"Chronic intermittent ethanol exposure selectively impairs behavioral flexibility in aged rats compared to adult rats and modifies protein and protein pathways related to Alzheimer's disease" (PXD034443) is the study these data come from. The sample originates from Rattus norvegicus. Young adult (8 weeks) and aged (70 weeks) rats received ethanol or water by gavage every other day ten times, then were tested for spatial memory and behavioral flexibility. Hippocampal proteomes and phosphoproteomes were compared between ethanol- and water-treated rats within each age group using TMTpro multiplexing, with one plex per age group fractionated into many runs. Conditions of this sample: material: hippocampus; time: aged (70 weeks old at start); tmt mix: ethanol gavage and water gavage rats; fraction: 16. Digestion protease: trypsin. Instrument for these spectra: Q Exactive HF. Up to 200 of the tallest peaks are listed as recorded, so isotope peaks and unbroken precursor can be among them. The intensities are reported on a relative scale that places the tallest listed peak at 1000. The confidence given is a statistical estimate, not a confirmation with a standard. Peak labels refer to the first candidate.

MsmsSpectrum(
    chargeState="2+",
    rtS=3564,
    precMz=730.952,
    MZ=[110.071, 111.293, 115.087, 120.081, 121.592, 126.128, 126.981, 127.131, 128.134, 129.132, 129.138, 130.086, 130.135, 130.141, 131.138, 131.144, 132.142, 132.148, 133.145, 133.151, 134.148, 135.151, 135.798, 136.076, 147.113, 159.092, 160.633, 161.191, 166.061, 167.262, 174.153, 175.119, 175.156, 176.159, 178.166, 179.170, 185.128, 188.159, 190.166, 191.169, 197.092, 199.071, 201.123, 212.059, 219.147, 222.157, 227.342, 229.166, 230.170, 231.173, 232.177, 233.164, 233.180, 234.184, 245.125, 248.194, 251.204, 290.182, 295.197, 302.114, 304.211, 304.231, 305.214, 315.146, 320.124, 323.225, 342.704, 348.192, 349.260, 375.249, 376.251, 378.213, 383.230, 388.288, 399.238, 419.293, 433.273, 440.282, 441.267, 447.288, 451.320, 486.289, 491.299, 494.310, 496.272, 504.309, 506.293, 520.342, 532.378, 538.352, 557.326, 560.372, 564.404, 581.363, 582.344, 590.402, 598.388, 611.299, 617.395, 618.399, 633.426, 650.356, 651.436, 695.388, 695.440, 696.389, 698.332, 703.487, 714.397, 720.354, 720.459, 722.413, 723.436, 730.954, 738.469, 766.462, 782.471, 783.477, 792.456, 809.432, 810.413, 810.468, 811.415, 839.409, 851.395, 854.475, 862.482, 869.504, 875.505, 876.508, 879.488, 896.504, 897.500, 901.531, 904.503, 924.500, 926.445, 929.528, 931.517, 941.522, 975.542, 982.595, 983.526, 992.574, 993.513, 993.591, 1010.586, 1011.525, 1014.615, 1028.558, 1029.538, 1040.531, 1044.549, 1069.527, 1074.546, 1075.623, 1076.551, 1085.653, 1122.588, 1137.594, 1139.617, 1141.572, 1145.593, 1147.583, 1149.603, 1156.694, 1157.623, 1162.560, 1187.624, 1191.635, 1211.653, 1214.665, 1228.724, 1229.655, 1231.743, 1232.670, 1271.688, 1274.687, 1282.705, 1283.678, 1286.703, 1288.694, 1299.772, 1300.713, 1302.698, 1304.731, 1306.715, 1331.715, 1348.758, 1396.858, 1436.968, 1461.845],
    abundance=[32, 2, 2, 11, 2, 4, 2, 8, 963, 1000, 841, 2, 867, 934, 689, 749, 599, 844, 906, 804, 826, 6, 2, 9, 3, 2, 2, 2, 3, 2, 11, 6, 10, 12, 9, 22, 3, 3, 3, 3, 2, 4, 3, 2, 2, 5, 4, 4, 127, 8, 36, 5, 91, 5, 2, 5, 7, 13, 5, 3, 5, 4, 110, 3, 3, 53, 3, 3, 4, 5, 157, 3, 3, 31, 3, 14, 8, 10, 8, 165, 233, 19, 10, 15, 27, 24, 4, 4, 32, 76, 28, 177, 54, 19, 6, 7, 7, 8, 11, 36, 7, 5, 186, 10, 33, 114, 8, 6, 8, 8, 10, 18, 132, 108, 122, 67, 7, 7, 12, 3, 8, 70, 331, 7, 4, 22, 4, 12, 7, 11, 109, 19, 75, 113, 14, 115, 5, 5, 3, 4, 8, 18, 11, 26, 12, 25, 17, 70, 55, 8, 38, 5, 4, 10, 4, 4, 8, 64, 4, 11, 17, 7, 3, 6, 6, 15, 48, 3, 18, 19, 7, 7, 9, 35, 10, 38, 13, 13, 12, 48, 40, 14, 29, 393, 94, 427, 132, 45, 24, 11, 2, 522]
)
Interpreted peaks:
| m/z | ion |
|---|---|
| 451.320 | y1 |
| 564.404 | y2 |
| 651.436 | y3 |
| 738.469 | y4 |
| 901.531 | y5 |
| 1014.615 | y6 |
| 1085.653 | y7 |
| 376.251 | b1 |
| 447.288 | b2 |
| 560.372 | b3 |
| 723.436 | b4 |
| 810.468 | b5 |
| 897.500 | b6 |
| 1010.586 | b7 |
| 633.426 | y3-H2O |
| 720.459 | y4-H2O |
| 792.456 | b5-H2O |
| 879.488 | b6-H2O |
| 992.574 | b7-H2O |
| 419.293 | a2 |
| 532.378 | a3 |
| 695.440 | a4 |
| 782.471 | a5 |
| 869.504 | a6 |
| 982.595 | a7 |
| 730.954 | precursor(2+) |
| 348.192 | internal ALY |
| 136.076 | imm Y |
| 305.214 | tag ion |
| 126.128 | reporter |
| 127.131 | reporter |
| 128.134 | reporter |
| 129.132 | reporter |
| 129.138 | reporter |
| 130.135 | reporter |
| 130.141 | reporter |
| 131.138 | reporter |
| 131.144 | reporter |
| 132.142 | reporter |
| 132.148 | reporter |
| 133.145 | reporter |
| 133.151 | reporter |
| 134.148 | reporter |
| 135.151 | reporter |
Peptide: (+304.21)-AALYSSIK(+304.21) - 0.99
Elemental formula: C55[13C]14H115N11[15N]4O18 | Matched intensity: 75% | Bond coverage: 7 of 7 | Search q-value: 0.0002 | Protein: Pleckstrin and Sec7 domain containing (Psd, A0A8I6GKK2) | Species: Rattus norvegicus | Precursor neutral mass: 1459.889 Da | Residues the ladder does not order: none